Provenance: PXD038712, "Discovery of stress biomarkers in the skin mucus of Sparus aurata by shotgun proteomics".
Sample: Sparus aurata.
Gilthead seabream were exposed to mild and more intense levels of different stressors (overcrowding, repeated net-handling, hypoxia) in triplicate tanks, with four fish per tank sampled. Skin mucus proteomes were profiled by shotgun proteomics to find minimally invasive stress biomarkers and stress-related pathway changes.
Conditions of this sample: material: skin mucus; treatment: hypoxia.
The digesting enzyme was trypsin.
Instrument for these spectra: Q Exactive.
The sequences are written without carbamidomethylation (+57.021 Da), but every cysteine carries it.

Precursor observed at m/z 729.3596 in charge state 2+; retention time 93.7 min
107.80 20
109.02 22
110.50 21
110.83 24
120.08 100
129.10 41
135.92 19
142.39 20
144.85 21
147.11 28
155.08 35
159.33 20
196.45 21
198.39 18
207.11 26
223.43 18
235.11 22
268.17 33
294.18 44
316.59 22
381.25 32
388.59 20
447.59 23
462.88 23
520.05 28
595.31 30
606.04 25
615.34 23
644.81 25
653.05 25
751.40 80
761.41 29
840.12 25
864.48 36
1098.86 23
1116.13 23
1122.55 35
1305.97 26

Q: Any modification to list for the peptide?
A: No reportable modification.

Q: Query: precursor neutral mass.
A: 1456.705 Da, which is the difference m/z − 1.00728 multiplied by 2.

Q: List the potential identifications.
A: FSTEELGVATEFK
Assignment confidence: confident, 99%

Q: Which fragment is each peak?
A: 120.08 = imm F, 129.10 = y1-H2O, 147.11 = y1, 207.11 = a2, 235.11 = b2, 294.18 = y2, 595.31 = y5, 751.40 = y7, 864.48 = y8, 1122.55 = y10

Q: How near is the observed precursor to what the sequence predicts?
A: The computed m/z is 729.3616; the error is therefore -2.7 ppm.

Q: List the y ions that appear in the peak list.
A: y1, y2, y5, y7, y8 and y10.

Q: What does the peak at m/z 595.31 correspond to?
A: m/z: 595.31 | Ion: y5 | Description: the last 5 residues (ATEFK), charge 1+

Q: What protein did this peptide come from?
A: Tumor necrosis factor, alpha-induced protein 8-like 2b (TNFAIP8L2, A0A671VGQ1), residues 124 to 136.